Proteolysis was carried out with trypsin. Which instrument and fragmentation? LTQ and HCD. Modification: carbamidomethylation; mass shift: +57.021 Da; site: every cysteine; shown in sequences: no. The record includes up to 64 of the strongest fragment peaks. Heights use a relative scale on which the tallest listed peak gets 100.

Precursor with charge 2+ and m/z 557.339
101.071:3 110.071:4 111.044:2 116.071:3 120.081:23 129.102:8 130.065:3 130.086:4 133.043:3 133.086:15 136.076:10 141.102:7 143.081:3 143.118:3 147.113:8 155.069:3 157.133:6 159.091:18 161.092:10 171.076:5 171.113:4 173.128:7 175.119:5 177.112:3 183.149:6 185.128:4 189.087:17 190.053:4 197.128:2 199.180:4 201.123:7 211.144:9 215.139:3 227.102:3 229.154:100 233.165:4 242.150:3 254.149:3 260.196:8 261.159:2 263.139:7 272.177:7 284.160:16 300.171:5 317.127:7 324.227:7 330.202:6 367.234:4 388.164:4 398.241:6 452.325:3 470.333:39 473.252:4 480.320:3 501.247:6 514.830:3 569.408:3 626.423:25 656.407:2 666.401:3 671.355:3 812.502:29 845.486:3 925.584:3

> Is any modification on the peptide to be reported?
None to report.

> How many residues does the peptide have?
A total of 10 residues.

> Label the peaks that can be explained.
129.102 -> y1-H2O, 130.086 -> y1-NH3, 147.113 -> y1, 159.091 -> immonium W, 161.092 -> a2, 171.076 -> b2-H2O, 189.087 -> b2, 254.149 -> int. GVP, 260.196 -> y2, 284.160 -> b3-H2O, 324.227 -> int. PLL, 367.234 -> int. GVPL, 398.241 -> y7-NH3^2, 452.325 -> y4-H2O, 470.333 -> y4, 626.423 -> y6, 812.502 -> y7, 925.584 -> y8

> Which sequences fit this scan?
1) TSIWGVPLLK, probability 0.99

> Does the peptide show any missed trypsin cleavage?
Count: 0.